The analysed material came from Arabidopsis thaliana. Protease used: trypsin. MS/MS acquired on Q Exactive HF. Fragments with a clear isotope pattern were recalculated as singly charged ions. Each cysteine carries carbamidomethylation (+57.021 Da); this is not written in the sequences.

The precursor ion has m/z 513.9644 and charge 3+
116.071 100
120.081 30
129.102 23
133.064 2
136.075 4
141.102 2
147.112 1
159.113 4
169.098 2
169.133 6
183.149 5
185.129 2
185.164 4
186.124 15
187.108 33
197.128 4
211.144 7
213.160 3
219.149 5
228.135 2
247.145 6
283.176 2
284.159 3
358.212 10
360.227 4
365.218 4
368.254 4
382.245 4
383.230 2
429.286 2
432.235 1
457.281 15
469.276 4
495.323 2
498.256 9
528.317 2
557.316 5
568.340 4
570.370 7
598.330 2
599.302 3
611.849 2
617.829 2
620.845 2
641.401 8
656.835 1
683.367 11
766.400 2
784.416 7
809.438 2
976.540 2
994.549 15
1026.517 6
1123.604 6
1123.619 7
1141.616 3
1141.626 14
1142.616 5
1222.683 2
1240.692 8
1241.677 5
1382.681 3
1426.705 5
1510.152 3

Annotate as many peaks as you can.
116.071,y1
187.108,y2
186.124,b2
283.176,b3
382.245,b4
469.276,b5
568.340,b6
683.367,b7
784.416,b8
994.549,b10
1141.626,b11
1240.692,b12
620.845,b12^2
169.098,b2-NH3
365.218,b4-NH3
766.400,b8-H2O
432.235,b9-H2O^2
976.540,b10-H2O
1123.619,b11-H2O
1222.683,b12-H2O
611.849,b12-H2O^2
169.133,internal-PV-CO
183.149,internal-PL-CO
185.129,internal-IA
185.164,internal-VI-CO
197.128,internal-PV
211.144,internal-PL
213.160,internal-VI
219.149,internal-FV-CO
247.145,internal-FV
284.159,internal-PVS
358.212,internal-PLF
360.227,internal-LFV
383.230,internal-PVSV
457.281,internal-PLFV
498.256,internal-PVSVD
599.302,internal-PVSVDT
641.401,internal-PLFVIA
120.081,immonium F

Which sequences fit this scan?
GKPVSVDTPLFVIAP
Est. probability: 0.99